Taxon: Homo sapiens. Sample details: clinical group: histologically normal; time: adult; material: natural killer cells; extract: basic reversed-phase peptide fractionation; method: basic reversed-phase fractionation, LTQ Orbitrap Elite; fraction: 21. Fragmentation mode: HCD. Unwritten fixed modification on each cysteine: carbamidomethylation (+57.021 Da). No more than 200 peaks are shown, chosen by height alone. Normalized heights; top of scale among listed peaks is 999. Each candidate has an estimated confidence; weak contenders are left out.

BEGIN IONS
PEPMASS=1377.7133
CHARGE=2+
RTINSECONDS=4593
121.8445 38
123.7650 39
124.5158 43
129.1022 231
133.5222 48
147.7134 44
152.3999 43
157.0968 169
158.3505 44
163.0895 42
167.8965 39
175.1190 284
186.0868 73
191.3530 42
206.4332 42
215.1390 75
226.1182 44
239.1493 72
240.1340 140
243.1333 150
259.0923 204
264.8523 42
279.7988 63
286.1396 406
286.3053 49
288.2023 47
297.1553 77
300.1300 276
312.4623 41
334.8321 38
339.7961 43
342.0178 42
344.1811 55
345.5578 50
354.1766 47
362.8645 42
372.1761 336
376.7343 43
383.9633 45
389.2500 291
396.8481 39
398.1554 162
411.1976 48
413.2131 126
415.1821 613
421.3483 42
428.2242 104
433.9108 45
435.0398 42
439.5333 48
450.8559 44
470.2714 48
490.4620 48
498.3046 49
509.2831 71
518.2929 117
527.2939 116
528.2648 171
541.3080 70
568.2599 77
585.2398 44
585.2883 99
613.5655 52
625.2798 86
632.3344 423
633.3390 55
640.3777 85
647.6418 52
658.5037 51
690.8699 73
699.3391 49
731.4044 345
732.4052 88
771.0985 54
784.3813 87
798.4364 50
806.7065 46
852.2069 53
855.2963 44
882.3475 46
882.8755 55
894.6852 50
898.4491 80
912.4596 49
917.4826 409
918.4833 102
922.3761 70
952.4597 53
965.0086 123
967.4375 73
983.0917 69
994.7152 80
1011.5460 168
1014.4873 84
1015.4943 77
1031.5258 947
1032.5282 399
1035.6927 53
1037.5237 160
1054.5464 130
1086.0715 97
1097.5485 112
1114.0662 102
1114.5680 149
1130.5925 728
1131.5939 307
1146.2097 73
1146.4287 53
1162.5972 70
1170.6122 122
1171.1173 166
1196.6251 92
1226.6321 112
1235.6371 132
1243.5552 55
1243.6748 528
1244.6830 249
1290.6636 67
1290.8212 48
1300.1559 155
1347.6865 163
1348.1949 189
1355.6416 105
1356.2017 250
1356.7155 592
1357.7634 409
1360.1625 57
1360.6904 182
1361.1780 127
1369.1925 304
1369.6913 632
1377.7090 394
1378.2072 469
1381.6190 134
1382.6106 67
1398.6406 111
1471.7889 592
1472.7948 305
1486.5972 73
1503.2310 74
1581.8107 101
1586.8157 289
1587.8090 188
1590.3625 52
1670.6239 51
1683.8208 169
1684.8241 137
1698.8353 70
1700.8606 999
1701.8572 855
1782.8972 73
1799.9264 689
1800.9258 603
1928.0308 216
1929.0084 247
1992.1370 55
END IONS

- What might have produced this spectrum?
  (carb)-LEEIGGGQKVNDDIIVNWVNETLR (0.99)

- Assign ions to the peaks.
  a1	129.10
b1	157.10
y1	175.12
GQ internal	186.09
TL internal	215.14
EI internal	243.13
EE internal	259.09
b2	286.14
y2	288.20
GGGQ internal	300.13
ETL internal	344.18
EEI internal	372.18
y3	389.25
b3	415.18
QKVN internal	470.27
y4	518.29
b4	528.26
b5	585.29
y5	632.33
y5 M+1	633.34
y6	731.40
y6 M+1	732.41
y7	917.48
y7 M+1	918.48
y8	1031.53
y8 M+1	1032.53
b10-NH3	1037.52
b10	1054.55
y20++	1114.07
y20++ M+1	1114.57
y9	1130.59
y9 M+1	1131.59
y21++	1170.61
y21++ M+1	1171.12
y10	1243.67
y10 M+1	1244.68
precursor-NH3++	1369.19
precursor-NH3++ M+1	1369.69
precursor++	1377.71
precursor++ M+1	1378.21
b13-NH3	1381.62
b13-NH3 M+1	1382.61
b13	1398.64
y12	1471.79
y12 M+1	1472.79
y13	1586.82
y13 M+1	1587.81
y14-NH3	1683.82
y14-NH3 M+1	1684.82
y14	1700.86
y14 M+1	1701.86
y15-NH3	1782.90
y15	1799.93
y15 M+1	1800.93
y16	1928.03

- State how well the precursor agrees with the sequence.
  Using the theoretical m/z of 1377.7065, one obtains an error of +4.9 ppm.

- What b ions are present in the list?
  b1, b2, b3, b4, b5, b10 and b13.

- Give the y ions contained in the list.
  y1, y2, y3, y4, y5, y6, y7, y8, y9, y10, y12, y13, y14, y15, y16, y20 and y21.